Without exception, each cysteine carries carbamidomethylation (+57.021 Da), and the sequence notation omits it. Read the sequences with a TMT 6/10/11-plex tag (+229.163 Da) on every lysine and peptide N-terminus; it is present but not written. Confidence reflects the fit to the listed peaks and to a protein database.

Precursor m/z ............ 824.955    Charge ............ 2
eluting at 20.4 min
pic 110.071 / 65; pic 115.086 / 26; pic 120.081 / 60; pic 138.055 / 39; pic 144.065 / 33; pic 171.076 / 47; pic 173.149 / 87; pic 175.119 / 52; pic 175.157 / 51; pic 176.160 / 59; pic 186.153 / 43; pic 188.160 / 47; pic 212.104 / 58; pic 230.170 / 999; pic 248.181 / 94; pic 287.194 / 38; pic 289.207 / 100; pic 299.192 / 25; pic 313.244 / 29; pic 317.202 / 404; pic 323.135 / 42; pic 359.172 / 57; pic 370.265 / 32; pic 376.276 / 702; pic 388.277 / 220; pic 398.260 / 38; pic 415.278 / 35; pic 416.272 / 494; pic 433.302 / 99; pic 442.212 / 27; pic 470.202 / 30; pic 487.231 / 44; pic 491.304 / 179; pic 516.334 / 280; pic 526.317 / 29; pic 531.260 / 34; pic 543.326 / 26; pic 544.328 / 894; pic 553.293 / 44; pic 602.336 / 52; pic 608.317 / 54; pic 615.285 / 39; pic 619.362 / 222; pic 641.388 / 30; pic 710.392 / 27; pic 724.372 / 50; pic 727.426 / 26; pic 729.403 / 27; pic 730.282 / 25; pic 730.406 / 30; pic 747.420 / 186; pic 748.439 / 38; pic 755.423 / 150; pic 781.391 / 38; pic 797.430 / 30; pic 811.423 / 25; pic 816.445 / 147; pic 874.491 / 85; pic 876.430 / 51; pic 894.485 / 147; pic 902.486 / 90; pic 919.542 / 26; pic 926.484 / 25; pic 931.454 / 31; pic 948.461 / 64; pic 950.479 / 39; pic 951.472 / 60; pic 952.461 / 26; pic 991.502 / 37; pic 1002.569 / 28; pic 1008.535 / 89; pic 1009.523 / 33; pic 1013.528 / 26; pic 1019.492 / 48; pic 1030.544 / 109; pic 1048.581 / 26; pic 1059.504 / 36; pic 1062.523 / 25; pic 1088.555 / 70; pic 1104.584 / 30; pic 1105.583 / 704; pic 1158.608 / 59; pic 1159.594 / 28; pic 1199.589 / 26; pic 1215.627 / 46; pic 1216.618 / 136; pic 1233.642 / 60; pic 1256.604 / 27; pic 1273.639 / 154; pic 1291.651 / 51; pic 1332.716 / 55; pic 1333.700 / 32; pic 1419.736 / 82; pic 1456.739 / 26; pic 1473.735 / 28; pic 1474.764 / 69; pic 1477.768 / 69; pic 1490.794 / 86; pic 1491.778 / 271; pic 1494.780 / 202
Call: SVQPNFQQDK, near certain, 99%
Molecular formula: C67[13C]8H119N17[15N]2O22
Calculated mass: 1647.8986 Da
Intensity explained: 72%
Cleavages seen: 9 of 9
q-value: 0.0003
Protein: Prostaglandin-H2 D-isomerase (PTGDS, P41222)
Location: 29-38
Protein's organism: Homo sapiens
Precursor neutral mass: 1647.895 Da
Stretches of unproven order: none
Marked peaks: 230.170 intact tag, 544.328 b3, 1105.583 y7, 376.276 y1, 416.272 b2, 317.202 b1, 516.334 a3, 619.362 y3, 388.277 a2, 747.420 y4, 491.304 y2, 1273.639 b9, 755.423 b5, 816.445 parent-NH3++, 894.485 y5, 1216.618 y8-NH3, 1030.544 b7, 289.207 a1, 902.486 b6, 1008.535 y6, 1088.555 y7-NH3, 1233.642 y8, 120.081 imm(F), 1158.608 b8, 212.104 PN internal, 359.172 PNF internal, 1332.716 y9, 608.317 y8-H2O++, 602.336 y3-NH3, 1215.627 y8-H2O, 553.293 y7++, 487.231 QPNF internal, 615.285 PNFQQ internal, 398.260 b2-H2O, 991.502 y6-NH3, 641.388 b4, 526.317 b3-H2O, 729.403 y4-H2O, 1256.604 b9-NH3, 1013.528 b7-NH3, 727.426 a5

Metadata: Organism of origin: Homo sapiens. Experimental condition: material: vitreous humor. The peptides result from digestion with trypsin. How were the spectra acquired? On Orbitrap Exploris 480, using HCD.